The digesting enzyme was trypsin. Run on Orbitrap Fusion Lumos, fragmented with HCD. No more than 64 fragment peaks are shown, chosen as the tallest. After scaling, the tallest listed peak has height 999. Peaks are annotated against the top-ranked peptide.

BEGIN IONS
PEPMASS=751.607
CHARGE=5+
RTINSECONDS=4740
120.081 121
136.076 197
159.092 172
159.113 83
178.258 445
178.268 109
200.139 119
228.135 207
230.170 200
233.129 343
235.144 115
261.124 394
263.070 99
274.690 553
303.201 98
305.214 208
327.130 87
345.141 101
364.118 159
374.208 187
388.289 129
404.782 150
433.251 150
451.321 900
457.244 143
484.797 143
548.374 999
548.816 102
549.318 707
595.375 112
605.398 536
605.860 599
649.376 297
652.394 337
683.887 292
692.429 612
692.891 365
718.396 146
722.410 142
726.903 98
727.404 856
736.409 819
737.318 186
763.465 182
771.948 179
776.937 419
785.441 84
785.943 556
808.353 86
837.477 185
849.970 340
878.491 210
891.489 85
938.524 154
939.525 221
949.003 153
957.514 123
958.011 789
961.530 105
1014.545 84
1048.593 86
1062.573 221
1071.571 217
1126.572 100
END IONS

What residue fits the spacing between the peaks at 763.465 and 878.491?
Subtraction gives 115.026, which matches the residue mass of aspartate (D) (115.027).

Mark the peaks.
y1 = 451.32, y2 = 548.37, y2^2 = 274.69, y3 = 605.40, y3^2 = 303.20, y4 = 692.43, y5 = 763.47, y6 = 878.49, y8 = 1126.57, b2^2 = 404.78, b3^2 = 484.80, b4^2 = 549.32, b5^2 = 605.86, b6^2 = 649.38, b7^2 = 692.89, b8^2 = 736.41, b9^2 = 785.94, b10^2 = 849.97, b12^2 = 958.01, b13^2 = 1014.55, b14^2 = 1071.57, y7-CH4SO = 961.53, b7-H2O^2 = 683.89, b8-H2O^2 = 727.40, b9-H2O^2 = 776.94, b11-H2O^2 = 891.49, b12-H2O^2 = 949.00, b14-H2O^2 = 1062.57, VQ-CO internal = 200.14, VQ internal = 228.14, PY-CO internal = 233.13, PY internal = 261.12, M[+15.9949]D internal = 263.07, QTD-H2O internal = 327.13, QTD internal = 345.14, TM[+15.9949]D internal = 364.12, LPY internal = 374.21, PYLTM[+15.9949]D internal = 737.32, immonium Y = 136.08, whole tag = 305.21

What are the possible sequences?
[+304.2071]-AK[+304.2071]C[+57.0215]ELSSSVQTDINLPYLTM[+15.9949]DASGPK[+304.2071]
Confidence in the match: confident

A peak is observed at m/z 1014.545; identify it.
The ion b13^2 accounts for m/z 1014.545: the first 13 residues (AKCELSSSVQTDI), charge 2+.

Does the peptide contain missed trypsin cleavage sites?
1 skipped, after K2.

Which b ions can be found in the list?
b2, b3, b4, b5, b6, b7, b8, b9, b10, b12, b13 and b14.